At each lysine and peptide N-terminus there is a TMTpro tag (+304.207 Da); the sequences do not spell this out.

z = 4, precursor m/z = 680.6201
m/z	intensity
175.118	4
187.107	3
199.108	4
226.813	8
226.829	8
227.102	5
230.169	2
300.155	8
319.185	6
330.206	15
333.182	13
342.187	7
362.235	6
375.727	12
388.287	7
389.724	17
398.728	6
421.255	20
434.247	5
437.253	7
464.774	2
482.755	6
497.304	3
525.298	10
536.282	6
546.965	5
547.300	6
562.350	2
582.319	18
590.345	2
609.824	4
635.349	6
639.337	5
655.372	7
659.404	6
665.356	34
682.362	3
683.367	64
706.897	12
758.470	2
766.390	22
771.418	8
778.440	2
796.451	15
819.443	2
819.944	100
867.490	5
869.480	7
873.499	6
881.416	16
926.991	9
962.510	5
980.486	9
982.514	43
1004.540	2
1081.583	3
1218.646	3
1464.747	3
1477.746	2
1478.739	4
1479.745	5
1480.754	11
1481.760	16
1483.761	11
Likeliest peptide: GYGTLADVPEKVDMVDVFR - secure, 99%
Calculated monoisotopic mass: 2718.4548 Da
Precursor error: -1.3 ppm
Bond coverage: 17 of 18
Order not shown by the fragments: V17-F18
Matched peaks: 175.118 is y1, 199.108 is int PE-CO, 227.102 is int PE, 300.155 is int LAD, 362.235 is b1, 421.255 is y3, 497.304 is a2, 525.298 is b2, 536.282 is y4, 546.965 is y11+++, 547.300 is y11+++ iso1, 562.350 is int EK, 582.319 is b3, 635.349 is y5, 655.372 is a4, 659.404 is int PEK, 665.356 is b4-H2O, 683.367 is b4, 706.897 is y9++, 758.470 is int VPEK, 766.390 is y6, 771.418 is y10++, 778.440 is b5-H2O, 796.451 is b5, 819.944 is y11++, 867.490 is b6, 869.480 is y12++, 873.499 is int PEKVD, 881.416 is y7, 926.991 is y13++, 962.510 is y14++, 980.486 is y8, 982.514 is b7, 1004.540 is int PEKVDM, 1081.583 is b8

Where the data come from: Digested with trypsin. Spectra were acquired on Orbitrap Fusion Lumos.